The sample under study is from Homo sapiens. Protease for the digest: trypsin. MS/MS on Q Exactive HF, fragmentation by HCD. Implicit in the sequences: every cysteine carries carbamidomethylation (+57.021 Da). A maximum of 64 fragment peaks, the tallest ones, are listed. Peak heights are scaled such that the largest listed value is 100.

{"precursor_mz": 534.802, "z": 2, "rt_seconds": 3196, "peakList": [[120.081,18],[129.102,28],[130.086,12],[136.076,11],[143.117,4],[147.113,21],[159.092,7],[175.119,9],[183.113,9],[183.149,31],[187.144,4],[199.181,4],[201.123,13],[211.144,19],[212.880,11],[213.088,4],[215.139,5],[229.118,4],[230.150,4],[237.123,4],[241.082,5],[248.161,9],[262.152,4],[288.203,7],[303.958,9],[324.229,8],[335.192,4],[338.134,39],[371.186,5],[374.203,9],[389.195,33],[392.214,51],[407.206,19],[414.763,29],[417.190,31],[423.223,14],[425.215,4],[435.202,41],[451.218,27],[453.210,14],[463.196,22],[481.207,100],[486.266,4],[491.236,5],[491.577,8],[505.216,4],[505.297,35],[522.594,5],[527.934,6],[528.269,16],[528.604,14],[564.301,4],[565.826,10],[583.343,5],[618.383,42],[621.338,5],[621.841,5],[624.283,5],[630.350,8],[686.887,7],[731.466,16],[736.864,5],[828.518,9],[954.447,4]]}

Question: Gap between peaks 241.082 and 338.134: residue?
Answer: The two peaks differ by 97.052; this matches proline (P), residue mass 97.053.

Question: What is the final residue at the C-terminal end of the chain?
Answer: K, lysine.

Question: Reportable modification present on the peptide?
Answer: Modified: yes (cyclisation to pyroglutamate on the N-terminus).

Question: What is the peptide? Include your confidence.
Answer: (pyro)-QEPLLIGSTK [secure, 99%]

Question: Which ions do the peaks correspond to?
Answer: 129.102: y1-H2O, 130.086: y1-NH3, 147.113: y1, 213.088: a2, 230.150: y2-H2O, 241.082: b2, 248.161: y2, 324.229: int(PLL), 335.192: y3, 338.134: b3, 374.203: y4-H2O, 392.214: y4, 414.763: y8 2+, 423.223: a4, 451.218: b4, 505.297: y5, 564.301: b5, 618.383: y6, 731.466: y7, 828.518: y8